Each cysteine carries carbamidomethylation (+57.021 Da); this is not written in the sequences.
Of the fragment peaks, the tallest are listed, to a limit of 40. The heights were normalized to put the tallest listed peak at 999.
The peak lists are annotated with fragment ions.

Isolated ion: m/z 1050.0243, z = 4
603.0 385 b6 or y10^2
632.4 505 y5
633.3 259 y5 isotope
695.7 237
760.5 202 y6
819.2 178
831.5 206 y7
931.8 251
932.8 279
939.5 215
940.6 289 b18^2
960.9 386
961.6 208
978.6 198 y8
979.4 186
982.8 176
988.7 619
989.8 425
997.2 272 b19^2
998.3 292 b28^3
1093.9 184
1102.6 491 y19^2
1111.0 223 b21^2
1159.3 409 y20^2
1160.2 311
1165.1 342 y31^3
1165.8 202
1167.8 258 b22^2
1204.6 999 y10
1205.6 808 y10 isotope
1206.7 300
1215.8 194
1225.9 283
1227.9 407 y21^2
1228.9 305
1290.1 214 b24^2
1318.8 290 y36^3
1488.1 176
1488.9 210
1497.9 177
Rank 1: ELDSTGTPTGKESIVQVHIEVLDENDNAPEFAKPYQPK picked at isotope +1
Confidence in the match: strong
Other contenders: none
Elemental formula: C184H287N47O65; Theoretical neutral mass: 4195.0597 Da; Cleavages seen: 13 of 37; Precursor neutral mass: 4196.068 Da (M+1 peak); Order taken from the database: E1-L2, D3-T7, P8-V17, E20-V21, D23-E24, N25-A28, P29-E30, P34-K38

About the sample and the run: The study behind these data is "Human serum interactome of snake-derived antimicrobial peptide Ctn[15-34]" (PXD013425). The sample is from Homo sapiens. Digestion of the proteins employed trypsin. Mass spectrometer: LTQ Orbitrap Velos. Fragmentation method: CID. Expect fragment mass errors of up to 0.5 m/z.